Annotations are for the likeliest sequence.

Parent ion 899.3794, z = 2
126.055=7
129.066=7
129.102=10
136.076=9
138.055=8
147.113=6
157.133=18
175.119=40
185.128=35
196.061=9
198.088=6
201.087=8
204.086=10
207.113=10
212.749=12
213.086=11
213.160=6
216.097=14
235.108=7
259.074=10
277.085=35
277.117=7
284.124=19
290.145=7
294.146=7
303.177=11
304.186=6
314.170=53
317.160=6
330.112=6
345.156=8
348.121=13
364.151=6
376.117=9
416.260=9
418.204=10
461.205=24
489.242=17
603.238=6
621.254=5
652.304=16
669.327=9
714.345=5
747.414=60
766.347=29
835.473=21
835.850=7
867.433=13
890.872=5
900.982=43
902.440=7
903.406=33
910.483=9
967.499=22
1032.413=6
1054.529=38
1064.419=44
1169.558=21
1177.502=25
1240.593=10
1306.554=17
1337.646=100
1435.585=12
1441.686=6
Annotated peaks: 1064.419 = y8 | 175.119 = y1 | 903.406 = y7 | 766.347 = y6 | 1177.502 = y9 | 1306.554 = y10 | 489.242 = y4 | 652.304 = y5 | 216.097 = b3 | 1435.585 = y11 | 418.204 = y3 | 136.076 = immonium Y | 345.156 = b4-H2O | 290.145 = y2 | 129.066 = b2 | 364.151 = int SFE | 603.238 = b6-H2O | 1032.413 = b9 | 198.088 = b3-H2O | 890.872 = p-NH3 2+ | 621.254 = b6
Proposed sequence: GASFEELC(+58.01)HNYAQDR, 0.99
Calculated monoisotopic mass: 1796.7424 Da; Precursor error: +1.0 ppm; Observed mass: 1796.744 Da; Order not shown by the fragments: G1-A2
Apparently also in the isolation window: LAEM(+15.99)PADSGYPAYLGAR (2+, m/z 899.43): 185.128 = b2 | 303.177 = y3 | 314.170 = b3 | 416.260 = y4 | 461.205 = b4 | 747.414 = y7 | 910.483 = y8 | 967.499 = y9 | 1054.529 = y10 | 1169.558 = y11 | 1240.593 = y12 | 1337.646 = y13

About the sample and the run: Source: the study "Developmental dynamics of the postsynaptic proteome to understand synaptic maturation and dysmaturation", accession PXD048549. The study's record names Callithrix jacchus and Mus musculus. Proteolytic enzyme: trypsin. Note that the data were acquired on Q Exactive HF-X with HCD fragmentation.